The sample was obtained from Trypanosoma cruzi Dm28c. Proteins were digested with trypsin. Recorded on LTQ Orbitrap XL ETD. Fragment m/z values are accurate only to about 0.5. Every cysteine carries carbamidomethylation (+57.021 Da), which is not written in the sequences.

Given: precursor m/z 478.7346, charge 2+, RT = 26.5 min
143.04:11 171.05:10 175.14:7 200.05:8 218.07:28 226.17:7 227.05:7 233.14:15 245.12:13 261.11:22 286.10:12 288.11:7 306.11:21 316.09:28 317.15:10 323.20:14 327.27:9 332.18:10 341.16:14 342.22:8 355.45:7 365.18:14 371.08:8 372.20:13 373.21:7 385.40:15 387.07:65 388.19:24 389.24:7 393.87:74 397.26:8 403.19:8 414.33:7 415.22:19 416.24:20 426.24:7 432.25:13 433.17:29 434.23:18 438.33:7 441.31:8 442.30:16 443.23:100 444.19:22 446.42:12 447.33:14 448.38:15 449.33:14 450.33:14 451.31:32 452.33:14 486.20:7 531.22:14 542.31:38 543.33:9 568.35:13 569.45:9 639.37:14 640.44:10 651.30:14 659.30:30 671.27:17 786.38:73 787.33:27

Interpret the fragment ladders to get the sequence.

The precursor is at m/z 478.7346, its charge is 2+, and its neutral mass is 955.455 Da.

y series, C-terminal end first, starting from the mass of water plus a proton (19.018):
y1 175.14: +156.12 = R
y2 306.11: +130.97 = M
y3 443.23: +137.12 = H
y4 542.31: +99.08 = V
y5 671.27: +128.96 = E
y6 786.38: +115.11 = D
Spacing between the final y ion and MH+: 170.08 = maybe A + V, or G + L/I; order not shown

b ions in order from the N-terminus, measured from a proton (1.007):
b2 171.05: +170.04 = maybe A + V, or G + L/I; order not shown
b3 286.10: +115.05 = D
b4 415.22: +129.12 = E
b6 651.30: +236.08 = maybe H + V; order not shown
From the last b ion up to MH+ less water: 287.15 = maybe M + R, or T + W; order not shown

Putting the steps together: [170.04 Da]DEVHMR. This is not a full sequence.

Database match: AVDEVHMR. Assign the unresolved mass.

170.04: AV, 170.106 by calculation
Peptide mass: 955.455 Da (calculated).

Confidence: 0.99
Peak annotations:
175.14	y1
306.11	y2
443.23	y3
542.31	y4
671.27	y5
786.38	y6
393.87	y6++
171.05	b2
286.10	b3
415.22	b4
651.30	b6
288.11	y2-H2O
426.24	y3-NH3
397.26	b4-H2O
143.04	a2
486.20	a5
444.19	y3 isotope
543.33	y4 isotope
787.33	y6 isotope